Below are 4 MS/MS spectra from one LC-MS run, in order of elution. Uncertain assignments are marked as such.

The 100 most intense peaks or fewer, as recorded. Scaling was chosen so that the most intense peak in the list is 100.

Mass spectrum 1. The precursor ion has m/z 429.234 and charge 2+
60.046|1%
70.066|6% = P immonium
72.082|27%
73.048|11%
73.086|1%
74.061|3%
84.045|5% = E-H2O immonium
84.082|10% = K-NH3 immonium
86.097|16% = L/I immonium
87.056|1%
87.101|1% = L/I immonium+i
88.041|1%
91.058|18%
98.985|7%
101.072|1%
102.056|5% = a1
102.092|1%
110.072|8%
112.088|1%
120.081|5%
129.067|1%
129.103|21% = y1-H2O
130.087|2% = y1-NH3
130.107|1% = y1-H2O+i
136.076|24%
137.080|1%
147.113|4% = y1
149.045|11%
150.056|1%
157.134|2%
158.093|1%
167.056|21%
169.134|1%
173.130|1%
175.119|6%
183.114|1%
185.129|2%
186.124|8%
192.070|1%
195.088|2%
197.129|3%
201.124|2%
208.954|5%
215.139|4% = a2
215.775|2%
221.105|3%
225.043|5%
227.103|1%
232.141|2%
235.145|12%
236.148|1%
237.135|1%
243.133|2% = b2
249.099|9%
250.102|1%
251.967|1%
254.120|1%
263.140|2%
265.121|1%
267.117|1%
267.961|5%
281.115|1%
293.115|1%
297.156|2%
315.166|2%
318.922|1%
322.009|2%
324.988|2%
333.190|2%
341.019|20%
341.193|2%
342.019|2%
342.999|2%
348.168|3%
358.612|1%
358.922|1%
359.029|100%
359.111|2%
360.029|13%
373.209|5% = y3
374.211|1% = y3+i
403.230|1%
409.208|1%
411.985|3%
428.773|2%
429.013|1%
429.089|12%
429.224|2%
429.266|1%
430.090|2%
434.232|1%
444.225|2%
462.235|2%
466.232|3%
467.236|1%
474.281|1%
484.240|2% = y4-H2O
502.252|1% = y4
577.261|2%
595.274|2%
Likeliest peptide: ELIEPEK
Certainty: possible, 40%
Measured neutral mass: 856.453 Da

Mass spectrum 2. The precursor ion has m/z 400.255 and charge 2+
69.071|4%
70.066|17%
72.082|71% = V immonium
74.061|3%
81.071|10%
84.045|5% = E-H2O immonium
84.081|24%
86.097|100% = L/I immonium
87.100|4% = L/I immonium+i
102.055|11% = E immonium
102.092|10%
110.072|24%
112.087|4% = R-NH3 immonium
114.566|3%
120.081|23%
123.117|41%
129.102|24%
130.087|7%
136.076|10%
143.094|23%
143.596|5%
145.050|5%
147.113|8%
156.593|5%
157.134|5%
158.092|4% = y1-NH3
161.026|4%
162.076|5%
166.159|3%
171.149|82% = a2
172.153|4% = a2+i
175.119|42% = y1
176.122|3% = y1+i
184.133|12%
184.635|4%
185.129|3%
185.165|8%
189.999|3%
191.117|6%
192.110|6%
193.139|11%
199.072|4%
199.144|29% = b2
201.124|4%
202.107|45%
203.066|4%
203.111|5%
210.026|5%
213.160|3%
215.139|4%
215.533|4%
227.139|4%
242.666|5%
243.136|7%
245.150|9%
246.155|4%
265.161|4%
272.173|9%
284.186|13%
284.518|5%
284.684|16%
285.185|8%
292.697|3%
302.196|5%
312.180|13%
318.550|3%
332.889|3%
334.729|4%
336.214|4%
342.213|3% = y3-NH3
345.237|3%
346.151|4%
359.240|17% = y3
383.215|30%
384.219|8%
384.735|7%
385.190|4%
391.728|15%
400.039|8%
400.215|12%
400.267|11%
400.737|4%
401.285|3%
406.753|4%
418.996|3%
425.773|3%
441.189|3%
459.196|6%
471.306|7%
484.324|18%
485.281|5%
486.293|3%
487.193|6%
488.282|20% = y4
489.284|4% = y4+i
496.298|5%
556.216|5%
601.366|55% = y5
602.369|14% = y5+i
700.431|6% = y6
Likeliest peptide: VVLEIAR
Certainty: likely, 75%
Measured neutral mass: 798.495 Da

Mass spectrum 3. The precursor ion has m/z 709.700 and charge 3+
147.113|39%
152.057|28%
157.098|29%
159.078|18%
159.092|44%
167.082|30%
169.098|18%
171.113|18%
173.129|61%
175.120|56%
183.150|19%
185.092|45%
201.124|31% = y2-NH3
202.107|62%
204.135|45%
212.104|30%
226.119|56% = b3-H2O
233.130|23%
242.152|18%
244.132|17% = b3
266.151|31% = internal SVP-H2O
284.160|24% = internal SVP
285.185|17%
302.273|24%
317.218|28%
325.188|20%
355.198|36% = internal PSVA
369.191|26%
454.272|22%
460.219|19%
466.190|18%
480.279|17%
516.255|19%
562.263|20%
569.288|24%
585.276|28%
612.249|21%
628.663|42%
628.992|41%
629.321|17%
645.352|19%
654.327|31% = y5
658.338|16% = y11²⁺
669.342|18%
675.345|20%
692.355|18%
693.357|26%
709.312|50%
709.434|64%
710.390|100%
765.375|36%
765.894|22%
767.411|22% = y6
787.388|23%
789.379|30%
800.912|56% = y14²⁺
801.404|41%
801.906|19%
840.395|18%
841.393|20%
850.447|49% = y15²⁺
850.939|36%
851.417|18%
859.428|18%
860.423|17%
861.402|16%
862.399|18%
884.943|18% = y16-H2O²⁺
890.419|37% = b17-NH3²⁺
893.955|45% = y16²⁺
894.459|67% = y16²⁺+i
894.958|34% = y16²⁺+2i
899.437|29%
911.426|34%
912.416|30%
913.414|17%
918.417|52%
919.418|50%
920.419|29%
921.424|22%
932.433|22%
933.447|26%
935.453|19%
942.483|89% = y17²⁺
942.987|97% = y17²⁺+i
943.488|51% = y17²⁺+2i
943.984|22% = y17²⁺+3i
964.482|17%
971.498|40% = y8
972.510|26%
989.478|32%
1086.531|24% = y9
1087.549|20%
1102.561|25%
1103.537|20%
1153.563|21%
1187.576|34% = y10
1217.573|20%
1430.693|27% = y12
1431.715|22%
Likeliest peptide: GSVPSVAVDKTDGFLC[+57.0215]YLGK[+14.0157]
Certainty: probable, 95%
PTMs: carbamidomethylation on C16 and methylation on K20; Theoretical neutral mass: 2126.0718 Da; Bonds covered: 11 of 19; Organism: Ectocarpus siliculosus; Measured neutral mass: 2126.078 Da; Residues whose order the peaks leave open: G1-V3, A7-V8, G13-F14, C16-K20

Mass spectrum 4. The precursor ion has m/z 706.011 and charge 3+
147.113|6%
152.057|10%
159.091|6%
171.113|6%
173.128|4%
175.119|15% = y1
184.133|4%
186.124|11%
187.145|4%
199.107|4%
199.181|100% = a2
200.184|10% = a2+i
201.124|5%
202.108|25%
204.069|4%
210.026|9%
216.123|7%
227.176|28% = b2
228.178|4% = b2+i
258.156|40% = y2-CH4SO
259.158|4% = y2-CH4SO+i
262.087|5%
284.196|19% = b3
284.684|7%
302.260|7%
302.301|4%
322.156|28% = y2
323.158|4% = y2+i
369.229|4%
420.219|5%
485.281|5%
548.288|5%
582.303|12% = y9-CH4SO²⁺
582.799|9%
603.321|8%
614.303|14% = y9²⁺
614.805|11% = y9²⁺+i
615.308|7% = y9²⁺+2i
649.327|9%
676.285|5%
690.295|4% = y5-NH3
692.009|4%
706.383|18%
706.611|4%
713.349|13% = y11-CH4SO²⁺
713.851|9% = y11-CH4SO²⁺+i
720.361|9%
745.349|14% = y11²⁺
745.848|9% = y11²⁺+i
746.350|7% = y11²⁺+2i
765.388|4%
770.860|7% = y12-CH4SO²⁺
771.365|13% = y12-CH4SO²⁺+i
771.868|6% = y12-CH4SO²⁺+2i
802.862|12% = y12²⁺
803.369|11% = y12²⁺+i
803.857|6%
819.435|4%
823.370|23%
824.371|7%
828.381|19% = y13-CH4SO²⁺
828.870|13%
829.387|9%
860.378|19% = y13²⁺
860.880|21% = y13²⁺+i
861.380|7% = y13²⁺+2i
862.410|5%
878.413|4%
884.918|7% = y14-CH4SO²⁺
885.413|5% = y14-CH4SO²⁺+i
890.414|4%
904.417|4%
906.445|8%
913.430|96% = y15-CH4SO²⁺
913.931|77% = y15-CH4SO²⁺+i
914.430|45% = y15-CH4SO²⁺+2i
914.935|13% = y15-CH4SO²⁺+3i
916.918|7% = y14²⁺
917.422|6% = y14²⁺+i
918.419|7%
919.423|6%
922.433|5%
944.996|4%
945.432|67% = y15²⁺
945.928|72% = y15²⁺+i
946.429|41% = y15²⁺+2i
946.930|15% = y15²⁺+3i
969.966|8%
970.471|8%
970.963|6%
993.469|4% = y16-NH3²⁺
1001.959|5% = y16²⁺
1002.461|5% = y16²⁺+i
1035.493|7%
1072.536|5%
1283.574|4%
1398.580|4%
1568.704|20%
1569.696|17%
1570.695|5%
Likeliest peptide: LIGLDDFDYMLLNRDM[+15.9949]R
Certainty: confident, 98%
PTMs: oxidation on M16; Theoretical neutral mass: 2115.0129 Da; Bonds covered: 9 of 16; Organism: Ectocarpus siliculosus; Measured neutral mass: 2115.011 Da; Residues whose order the peaks leave open: F7-D8, Y9-D15

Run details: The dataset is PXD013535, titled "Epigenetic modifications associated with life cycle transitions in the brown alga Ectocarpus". The sample comes from Ectocarpus siliculosus. Sample conditions: strain: Ec32; material: histones from isolated nuclei; extract: acid-extracted histones, SDS-PAGE gel band, protease digest. Proteins were subjected to digestion with trypsin. Instrument: Q Exactive HF-X; fragmentation: HCD.